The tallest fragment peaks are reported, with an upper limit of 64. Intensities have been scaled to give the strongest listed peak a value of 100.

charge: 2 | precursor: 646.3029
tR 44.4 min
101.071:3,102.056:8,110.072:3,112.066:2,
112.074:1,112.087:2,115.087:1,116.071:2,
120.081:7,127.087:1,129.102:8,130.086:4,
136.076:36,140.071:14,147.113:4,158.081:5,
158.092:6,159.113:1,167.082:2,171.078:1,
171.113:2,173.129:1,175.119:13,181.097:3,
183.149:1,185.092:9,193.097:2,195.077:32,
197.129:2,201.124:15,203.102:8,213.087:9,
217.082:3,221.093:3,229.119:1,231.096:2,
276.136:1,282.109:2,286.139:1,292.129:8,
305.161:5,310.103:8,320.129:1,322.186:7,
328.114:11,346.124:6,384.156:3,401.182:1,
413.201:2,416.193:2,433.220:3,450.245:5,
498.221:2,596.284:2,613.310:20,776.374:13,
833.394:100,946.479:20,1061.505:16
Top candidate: ETDIGYYQFR [99%]
Molecular formula: C59H82N14O19 | Calculated mass: 1290.5881 Da | Mass error: +2.5 ppm | Bonds covered: 8 of 9 | Neutral mass: 1290.591 Da
Labelled peaks:
101.071:3 imm(Q),102.056:8 a1,110.072:3 none,112.066:2 none,
112.074:1 none,112.087:2 imm(R-NH3),115.087:1 none,116.071:2 none,
120.081:7 imm(F),127.087:1 none,129.102:8 none,130.086:4 none,
136.076:36 imm(Y),140.071:14 none,147.113:4 none,158.081:5 none,
158.092:6 y1-NH3,159.113:1 none,167.082:2 none,171.078:1 none,
171.113:2 int(IG),173.129:1 none,175.119:13 y1,181.097:3 none,
183.149:1 none,185.092:9 none,193.097:2 int(GY-CO),195.077:32 none,
197.129:2 none,201.124:15 int(DI-CO),203.102:8 a2,213.087:9 b2-H2O,
217.082:3 int(TD),221.093:3 int(GY),229.119:1 int(DI),231.096:2 b2,
276.136:1 int(QF),282.109:2 none,286.139:1 int(DIG),292.129:8 int(YQ),
305.161:5 y2-NH3,310.103:8 none,320.129:1 none,322.186:7 y2,
328.114:11 b3-H2O,346.124:6 b3,384.156:3 int(GYY),401.182:1 none,
413.201:2 none,416.193:2 none,433.220:3 y3-NH3,450.245:5 y3,
498.221:2 b5-H2O,596.284:2 y4-NH3,613.310:20 y4,776.374:13 y5,
833.394:100 y6,946.479:20 y7,1061.505:16 y8

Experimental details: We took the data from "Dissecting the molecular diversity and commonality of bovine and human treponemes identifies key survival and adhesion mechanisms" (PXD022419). Experimental condition: organism: Treponema pedis; material: cell pellet. Protease for the digest: trypsin. Instrument | Q Exactive.